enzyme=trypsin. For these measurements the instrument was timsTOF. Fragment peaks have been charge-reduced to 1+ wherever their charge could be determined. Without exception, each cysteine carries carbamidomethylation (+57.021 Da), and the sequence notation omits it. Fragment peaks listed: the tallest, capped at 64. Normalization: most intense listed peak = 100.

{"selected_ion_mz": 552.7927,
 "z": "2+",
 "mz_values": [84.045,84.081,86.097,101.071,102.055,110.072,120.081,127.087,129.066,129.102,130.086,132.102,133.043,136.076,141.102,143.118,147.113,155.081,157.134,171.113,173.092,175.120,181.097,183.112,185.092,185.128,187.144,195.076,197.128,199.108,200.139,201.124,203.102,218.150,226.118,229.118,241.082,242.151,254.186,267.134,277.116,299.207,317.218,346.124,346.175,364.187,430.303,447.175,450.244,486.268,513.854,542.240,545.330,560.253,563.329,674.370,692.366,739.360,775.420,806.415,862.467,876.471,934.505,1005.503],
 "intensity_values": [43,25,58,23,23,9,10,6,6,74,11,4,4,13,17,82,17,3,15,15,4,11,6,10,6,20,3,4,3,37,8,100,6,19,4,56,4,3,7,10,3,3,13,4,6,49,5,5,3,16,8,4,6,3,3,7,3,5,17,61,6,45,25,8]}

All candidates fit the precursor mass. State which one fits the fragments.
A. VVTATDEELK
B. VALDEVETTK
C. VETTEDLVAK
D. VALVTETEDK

VETTEDLVAK, choice C. Ion matches (b and y): 2 for A, 3 for B, 11 for C and 3 for D.

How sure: near certain
Peak annotations: Imm-E-H2O (84.045); Imm-K-NH3 (84.081); Imm-L/I (86.097); Imm-E (102.055); y1-H2O (129.102); y1-NH3 (130.086); y1 (147.113); y2-H2O (200.139); a2 (201.124); y2 (218.150); b2 (229.118); y3-H2O (299.207); y3 (317.218); internal TED (346.124); y4 (430.303); internal TTED (447.175); b5-H2O (542.240); y5 (545.330); b5 (560.253); y6 (674.370); y7 (775.420); y8 (876.471); y9 (1005.503)